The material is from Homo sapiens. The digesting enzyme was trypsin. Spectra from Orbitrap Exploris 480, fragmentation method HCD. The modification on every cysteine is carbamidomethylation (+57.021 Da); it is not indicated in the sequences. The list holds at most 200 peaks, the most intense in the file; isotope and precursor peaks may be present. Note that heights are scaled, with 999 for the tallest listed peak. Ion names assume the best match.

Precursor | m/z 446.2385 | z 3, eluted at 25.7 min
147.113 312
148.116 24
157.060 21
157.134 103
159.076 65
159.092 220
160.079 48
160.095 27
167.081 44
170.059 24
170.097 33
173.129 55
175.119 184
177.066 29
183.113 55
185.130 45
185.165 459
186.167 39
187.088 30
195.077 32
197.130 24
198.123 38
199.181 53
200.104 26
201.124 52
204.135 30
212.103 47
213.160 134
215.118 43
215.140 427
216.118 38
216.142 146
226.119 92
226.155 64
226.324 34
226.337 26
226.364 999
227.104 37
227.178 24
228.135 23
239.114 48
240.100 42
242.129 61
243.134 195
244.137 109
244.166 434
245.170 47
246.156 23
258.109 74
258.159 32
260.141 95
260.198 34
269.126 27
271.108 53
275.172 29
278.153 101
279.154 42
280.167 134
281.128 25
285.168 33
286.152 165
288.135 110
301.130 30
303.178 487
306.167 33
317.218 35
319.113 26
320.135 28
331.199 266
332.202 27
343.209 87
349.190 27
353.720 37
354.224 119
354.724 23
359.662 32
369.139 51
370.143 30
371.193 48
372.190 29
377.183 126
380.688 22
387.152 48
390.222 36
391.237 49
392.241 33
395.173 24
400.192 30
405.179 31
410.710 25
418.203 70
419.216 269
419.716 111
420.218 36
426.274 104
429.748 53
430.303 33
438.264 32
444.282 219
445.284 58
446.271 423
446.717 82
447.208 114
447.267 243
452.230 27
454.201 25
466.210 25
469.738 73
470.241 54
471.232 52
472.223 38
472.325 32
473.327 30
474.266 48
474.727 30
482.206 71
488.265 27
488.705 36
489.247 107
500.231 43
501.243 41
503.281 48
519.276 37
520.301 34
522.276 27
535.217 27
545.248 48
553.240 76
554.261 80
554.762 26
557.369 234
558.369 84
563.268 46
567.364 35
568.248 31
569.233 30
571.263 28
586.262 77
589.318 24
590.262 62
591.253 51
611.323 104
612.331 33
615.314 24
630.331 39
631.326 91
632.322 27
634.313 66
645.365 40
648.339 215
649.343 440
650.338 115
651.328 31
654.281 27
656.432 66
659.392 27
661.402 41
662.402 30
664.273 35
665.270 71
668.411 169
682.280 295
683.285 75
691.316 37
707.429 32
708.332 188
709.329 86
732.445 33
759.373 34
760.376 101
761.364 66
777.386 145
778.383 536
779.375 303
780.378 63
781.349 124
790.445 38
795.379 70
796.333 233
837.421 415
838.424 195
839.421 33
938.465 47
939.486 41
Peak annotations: [(147.11, "y1"), (204.14, "y2"), (275.17, "y3"), (474.27, "y5"), (611.32, "y6"), (306.17, "y6^2"), (837.42, "y8"), (419.22, "y8^2"), (938.47, "y9"), (469.74, "y9^2"), (213.16, "b2"), (554.26, "y10-17^2"), (185.17, "a2"), (159.09, "immonium W"), (148.12, "y1 13C"), (160.10, "immonium W 13C"), (186.17, "a2 13C"), (419.72, "y8^2 13C"), (420.22, "y8^2 13C2"), (470.24, "y9^2 13C"), (554.76, "y10-17^2 13C"), (612.33, "y6 13C"), (838.42, "y8 13C"), (839.42, "y8 13C2")]
Peptide matches:
  LVWTPEHAQAGK	near certain
Modified residues: none
Calculated monoisotopic mass: 1335.6935 Da
Error: +0.1 ppm
Intensity explained: 17%
Bonds covered: 8 of 11
Source protein: Trafficking protein particle complex subunit 14 (TRAPPC14, Q8WVR3)
Residues: 404-415
Neutral mass: 1335.694 Da
Stretches of unproven order: L1-V2, P5-E6, A8-Q9